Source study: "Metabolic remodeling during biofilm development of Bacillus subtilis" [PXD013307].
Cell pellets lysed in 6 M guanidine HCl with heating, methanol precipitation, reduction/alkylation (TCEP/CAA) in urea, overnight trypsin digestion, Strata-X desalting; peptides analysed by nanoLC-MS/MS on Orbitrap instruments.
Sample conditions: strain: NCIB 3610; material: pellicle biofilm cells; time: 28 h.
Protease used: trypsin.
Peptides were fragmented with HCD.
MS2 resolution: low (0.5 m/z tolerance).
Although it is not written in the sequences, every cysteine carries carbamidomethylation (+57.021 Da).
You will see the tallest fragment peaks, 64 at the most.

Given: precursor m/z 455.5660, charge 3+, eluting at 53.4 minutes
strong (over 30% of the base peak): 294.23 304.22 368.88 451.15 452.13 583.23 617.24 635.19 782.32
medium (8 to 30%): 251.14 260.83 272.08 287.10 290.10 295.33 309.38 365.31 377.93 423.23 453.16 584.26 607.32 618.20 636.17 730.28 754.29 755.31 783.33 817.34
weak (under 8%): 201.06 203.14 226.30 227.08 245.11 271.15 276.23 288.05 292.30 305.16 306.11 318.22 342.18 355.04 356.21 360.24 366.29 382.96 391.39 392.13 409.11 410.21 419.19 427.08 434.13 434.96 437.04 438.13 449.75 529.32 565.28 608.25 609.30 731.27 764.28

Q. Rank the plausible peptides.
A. FRFPSFMSAFK - confident

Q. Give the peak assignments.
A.
* 294.23 = y2+
* 452.13 = y4+
* 583.23 = y5+
* 730.28 = y6+
* 817.34 = y7+
* 409.11 = y7++
* 304.22 = b2+
* 451.15 = b3+
* 635.19 = b5+
* 318.22 = b5++
* 782.32 = b6+
* 287.10 = b2-NH3+
* 617.24 = b5-H2O+
* 764.28 = b6-H2O+
* 423.23 = a3+
* 453.16 = y4+ iso1
* 584.26 = y5+ iso1
* 618.20 = b5-H2O+ iso1
* 636.17 = b5+ iso1
* 731.27 = y6+ iso1
* 783.33 = b6+ iso1

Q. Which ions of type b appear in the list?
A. b2, b3, b5 and b6.

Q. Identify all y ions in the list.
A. y2, y4, y5, y6 and y7.

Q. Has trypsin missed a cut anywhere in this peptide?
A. Missed cleavages: 1; C-terminal to R2.